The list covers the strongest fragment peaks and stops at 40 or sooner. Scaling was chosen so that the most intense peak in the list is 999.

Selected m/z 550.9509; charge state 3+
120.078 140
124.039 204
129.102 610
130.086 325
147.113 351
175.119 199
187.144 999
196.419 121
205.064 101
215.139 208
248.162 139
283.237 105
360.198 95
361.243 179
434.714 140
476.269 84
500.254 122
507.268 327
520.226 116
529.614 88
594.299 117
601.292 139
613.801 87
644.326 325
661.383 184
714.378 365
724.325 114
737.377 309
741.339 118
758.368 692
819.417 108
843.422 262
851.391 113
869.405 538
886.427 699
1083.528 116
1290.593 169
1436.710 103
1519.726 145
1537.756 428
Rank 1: LTDRLDEM[Oxidation]GKDLTK
How sure: very high
Elemental formula: C68H119N19O26S
Theoretical neutral mass: 1649.8294 Da
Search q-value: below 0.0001
Protein: Nucleoporin NSP1 (SMACR_00627, A0A8S8ZWC7)
Location: 583-596
Observed mass: 1649.831 Da
Marked peaks: 129.102 is y1-H2O+ | 130.086 is y1-NH3+ | 147.113 is y1+ | 187.144 is a2+ | 205.064 is int. M[Oxidation]G | 215.139 is b2+ | 248.162 is y2+ | 361.243 is y3+ | 476.269 is y4+ | 529.614 is p-CH4SO+++ | 661.383 is y6+ | 714.378 is b6+ | 843.422 is b7+ | 1290.593 is b11+ | 1436.710 is y12+ | 1519.726 is y13-H2O+ | 1537.756 is y13+

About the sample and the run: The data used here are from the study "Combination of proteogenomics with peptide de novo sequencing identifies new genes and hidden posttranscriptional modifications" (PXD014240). Organism(s): Sordaria macrospora. Digested with trypsin.